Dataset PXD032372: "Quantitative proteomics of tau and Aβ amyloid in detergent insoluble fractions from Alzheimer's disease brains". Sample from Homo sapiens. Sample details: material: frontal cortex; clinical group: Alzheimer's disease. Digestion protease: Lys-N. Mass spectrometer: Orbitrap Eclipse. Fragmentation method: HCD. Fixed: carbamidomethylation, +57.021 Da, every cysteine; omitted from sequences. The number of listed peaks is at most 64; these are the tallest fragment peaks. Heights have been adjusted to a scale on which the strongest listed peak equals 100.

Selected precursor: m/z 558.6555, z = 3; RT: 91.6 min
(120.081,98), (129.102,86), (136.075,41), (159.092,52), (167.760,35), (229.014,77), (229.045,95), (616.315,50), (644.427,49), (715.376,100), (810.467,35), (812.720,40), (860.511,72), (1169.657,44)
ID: KCVDLVVSELATVIK [very likely]
Mods: only the fixed ones; Precursor error: +0.8 ppm; Matched intensity: 41%; Observed mass: 1672.945 Da; Residues the ladder does not order: K1-L5, S8-E9, L10-K15
Identified fragments: 129.102: y1-H2O, 616.315: b5, 644.427: y6, 715.376: b6, 860.511: y8